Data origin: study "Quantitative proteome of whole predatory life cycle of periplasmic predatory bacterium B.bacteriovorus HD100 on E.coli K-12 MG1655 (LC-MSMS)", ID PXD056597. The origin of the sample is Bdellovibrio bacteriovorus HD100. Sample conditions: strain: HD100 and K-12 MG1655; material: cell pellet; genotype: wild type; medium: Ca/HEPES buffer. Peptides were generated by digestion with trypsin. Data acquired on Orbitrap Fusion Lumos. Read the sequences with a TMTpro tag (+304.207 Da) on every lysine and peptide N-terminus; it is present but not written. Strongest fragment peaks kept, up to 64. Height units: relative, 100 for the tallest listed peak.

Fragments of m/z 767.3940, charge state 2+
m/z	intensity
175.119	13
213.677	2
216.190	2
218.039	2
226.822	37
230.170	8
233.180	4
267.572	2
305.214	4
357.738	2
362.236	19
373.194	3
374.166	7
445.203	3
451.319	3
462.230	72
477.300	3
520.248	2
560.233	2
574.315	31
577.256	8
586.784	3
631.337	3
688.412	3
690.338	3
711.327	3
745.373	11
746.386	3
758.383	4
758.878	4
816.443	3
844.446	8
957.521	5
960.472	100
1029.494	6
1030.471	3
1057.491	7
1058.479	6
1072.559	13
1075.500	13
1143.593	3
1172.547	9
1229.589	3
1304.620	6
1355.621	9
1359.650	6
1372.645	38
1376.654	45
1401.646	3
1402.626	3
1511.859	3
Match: GPDGNVLDASER - very high
PTMs: only the fixed ones | Chemical formula: C57[13C]7H105N17[15N]2O24 | Theoretical neutral mass: 1532.7755 Da | Share of listed intensity explained: 63% | Backbone bonds with an ion: 10 of 11 | Protein: Peptidyl-prolyl cis-trans isomerase (slyD, Q6MQW6) | Precursor neutral mass: 1532.773 Da | Residues the ladder does not order: S10-E11
Peak identities: {"960.472": "y9", "462.230": "y4", "574.315": "b3", "362.236": "b1", "175.119": "y1", "1072.559": "b8", "1075.500": "y10", "745.373": "b5", "1172.547": "y11", "844.446": "b6", "577.256": "y5", "1057.491": "y10-H2O", "374.166": "y3-NH3", "1058.479": "y10-NH3", "957.521": "b7", "305.214": "cleaved tag", "758.878": "precursor-NH3²⁺", "758.383": "precursor-H2O²⁺", "445.203": "y4-NH3", "586.784": "y11²⁺", "690.338": "y6", "631.337": "b4", "1143.593": "b9", "560.233": "y5-NH3"}